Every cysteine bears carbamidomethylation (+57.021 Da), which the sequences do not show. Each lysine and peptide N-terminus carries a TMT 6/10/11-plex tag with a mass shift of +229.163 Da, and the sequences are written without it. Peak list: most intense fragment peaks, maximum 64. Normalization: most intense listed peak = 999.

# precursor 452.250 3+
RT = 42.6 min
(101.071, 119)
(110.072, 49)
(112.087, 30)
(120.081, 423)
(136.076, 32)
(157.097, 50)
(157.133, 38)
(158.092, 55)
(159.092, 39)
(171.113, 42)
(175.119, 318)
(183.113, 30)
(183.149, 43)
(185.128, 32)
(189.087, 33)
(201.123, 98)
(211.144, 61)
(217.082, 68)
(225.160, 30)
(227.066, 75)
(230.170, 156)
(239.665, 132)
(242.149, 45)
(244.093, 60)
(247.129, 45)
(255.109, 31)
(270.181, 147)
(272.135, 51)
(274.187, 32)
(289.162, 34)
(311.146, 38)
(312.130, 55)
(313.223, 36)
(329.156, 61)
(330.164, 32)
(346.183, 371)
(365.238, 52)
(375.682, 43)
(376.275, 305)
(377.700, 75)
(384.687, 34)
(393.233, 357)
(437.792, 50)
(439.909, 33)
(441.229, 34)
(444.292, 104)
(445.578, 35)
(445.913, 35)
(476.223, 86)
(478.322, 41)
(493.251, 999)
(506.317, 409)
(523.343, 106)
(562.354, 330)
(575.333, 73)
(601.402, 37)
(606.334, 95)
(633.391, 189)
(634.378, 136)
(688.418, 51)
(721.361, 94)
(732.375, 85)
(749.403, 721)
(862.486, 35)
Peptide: YIQDIFGNR - very high
Modified residues: only the fixed ones
Explained intensity: 64%
Protein match: Acetyl-coenzyme A carboxylase carboxyl transferase subunits beta/alpha (DQK91_13290, A0A6P1ZHS4)
Species: Oceanidesulfovibrio marinus
Observed mass: 1353.728 Da
Order taken from the database: none
Labelled peaks:
175.119	y1
289.162	y2
346.183	y3
493.251	y4
247.129	y4 2+
606.334	y5
721.361	y6
393.233	b1
506.317	b2
634.378	b3
749.403	b4
862.486	b5
158.092	y1-NH3
272.135	y2-NH3
329.156	y3-NH3
476.223	y4-NH3
732.375	b4-NH3
365.238	a1
478.322	a2
242.149	internal-IQ
244.093	internal-QD
101.071	imm. Q
112.087	imm. R-NH3
120.081	imm. F
136.076	imm. Y
230.170	tag ion

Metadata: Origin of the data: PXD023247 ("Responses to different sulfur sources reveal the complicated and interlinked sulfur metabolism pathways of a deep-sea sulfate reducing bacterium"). organism=Oceanidesulfovibrio marinus. Sample conditions: run type: fraction series; strain: CS1; material: cells. Peptides were produced with trypsin as the protease. Tandem mass spectra were obtained on Q Exactive Plus by means of HCD fragmentation.